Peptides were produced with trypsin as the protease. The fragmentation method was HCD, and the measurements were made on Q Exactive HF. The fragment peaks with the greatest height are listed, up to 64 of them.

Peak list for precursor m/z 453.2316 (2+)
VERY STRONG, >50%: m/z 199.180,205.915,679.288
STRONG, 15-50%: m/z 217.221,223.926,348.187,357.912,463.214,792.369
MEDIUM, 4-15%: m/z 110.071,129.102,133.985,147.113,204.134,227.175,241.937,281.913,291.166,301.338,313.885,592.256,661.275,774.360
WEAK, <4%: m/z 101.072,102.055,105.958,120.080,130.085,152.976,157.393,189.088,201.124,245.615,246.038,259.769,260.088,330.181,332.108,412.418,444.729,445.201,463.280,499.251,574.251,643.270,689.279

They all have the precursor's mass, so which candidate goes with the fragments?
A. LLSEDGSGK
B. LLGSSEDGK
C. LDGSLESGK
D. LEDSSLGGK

Option A: LLSEDGSGK. The b and y ions that match come to 9 for A, 5 for B, 4 for C and 4 for D.

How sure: firm
Identified fragments:
  102.055 Imm-E
  129.102 y1-18
  130.085 y1-17
  147.113 y1
  199.180 a2
  201.124 LS internal
  204.134 y2
  227.175 b2
  260.088 DGS internal
  291.166 y3
  330.181 y4-18
  332.108 SED internal
  348.187 y4
  445.201 y5-18
  463.214 y5
  574.251 y6-18
  592.256 y6
  661.275 y7-18
  679.288 y7
  774.360 y8-18
  792.369 y8